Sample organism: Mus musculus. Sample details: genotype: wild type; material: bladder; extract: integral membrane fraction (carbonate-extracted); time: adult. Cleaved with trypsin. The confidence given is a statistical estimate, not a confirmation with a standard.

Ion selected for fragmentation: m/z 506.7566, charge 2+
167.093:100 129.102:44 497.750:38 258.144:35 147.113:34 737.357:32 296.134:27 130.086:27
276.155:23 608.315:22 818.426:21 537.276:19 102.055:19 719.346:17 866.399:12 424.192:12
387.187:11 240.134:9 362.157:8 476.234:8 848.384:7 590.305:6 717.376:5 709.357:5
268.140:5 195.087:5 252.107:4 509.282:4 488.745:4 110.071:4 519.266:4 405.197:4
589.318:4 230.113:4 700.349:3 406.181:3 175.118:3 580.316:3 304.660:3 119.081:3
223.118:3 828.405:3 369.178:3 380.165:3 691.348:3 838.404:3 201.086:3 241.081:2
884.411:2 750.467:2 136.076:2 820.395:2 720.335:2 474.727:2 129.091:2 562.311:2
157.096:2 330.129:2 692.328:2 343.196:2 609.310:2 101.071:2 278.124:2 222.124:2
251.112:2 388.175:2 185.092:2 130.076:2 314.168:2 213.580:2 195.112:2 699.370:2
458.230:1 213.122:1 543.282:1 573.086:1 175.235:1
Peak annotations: 167.093 a1; 129.102 y1-18; 497.750 prec-18^2; 258.144 y2-18; 147.113 y1; 737.357 b6; 296.134 b2; 130.086 y1-17; 276.155 y2; 608.315 b5; 818.426 y7; 537.276 b4; 102.055 E immonium; 719.346 b6-18; 866.399 b7; 424.192 b3; 387.187 y3-18; 476.234 y4; 848.384 b7-18; 590.305 b5-18; 717.376 y6; 709.357 a6; 268.140 a2; 509.282 a4; 110.071 H immonium; 519.266 b4-18; 405.197 y3; 589.318 y5; 230.113 internal TQ; 700.349 y6-17; 406.181 b3-18; 580.316 a5; 304.660 b5^2; 369.178 b6^2; 838.404 a7; 201.086 internal AE; 720.335 b6-17; 330.129 internal AEE; 343.196 internal TQL; 101.071 Q immonium; 278.124 b2-18; 388.175 y3-17; 699.370 y6-18
Ranked matches:
  H[Carbamidomethyl]TQLAEEK (leaning, 70%)
  [Carbamidomethyl]-HTQLAEEK (doubtful, 20%)
The doubt is over which residue is modified.
Precursor neutral mass: 1011.499 Da